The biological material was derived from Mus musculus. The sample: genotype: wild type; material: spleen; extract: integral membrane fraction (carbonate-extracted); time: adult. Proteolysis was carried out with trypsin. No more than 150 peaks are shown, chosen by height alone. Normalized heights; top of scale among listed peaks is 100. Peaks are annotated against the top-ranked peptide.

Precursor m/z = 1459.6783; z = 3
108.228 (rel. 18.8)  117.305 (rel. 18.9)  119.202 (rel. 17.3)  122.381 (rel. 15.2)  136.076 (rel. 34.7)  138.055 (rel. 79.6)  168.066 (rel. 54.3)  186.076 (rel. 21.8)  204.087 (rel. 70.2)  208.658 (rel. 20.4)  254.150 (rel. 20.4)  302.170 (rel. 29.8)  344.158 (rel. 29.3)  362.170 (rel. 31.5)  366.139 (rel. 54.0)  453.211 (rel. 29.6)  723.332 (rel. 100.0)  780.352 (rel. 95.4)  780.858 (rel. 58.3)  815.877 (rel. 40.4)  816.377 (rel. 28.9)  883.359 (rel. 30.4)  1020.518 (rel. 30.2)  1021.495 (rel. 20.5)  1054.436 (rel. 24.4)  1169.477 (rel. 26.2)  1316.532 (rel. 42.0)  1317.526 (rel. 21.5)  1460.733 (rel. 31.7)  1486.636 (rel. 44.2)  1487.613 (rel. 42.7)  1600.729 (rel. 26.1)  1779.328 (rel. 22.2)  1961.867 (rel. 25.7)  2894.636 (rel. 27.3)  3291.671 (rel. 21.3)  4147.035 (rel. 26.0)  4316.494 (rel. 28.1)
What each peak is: immonium Y (136.08), int. VFD (362.17), y3 (453.21), b6 (723.33), b9 (1020.52), y9 (1054.44), y10 (1169.48), y11 (1316.53), y11 M+1 (1317.53), y13 (1486.64), y32^2 (1779.33)
Call: FPSEYVPTVFDNYAVTVMIGGEPYTLGLFDTAGQEDYDR
Confidence: tentative, 60%
Close rivals: other (tentative, 40%)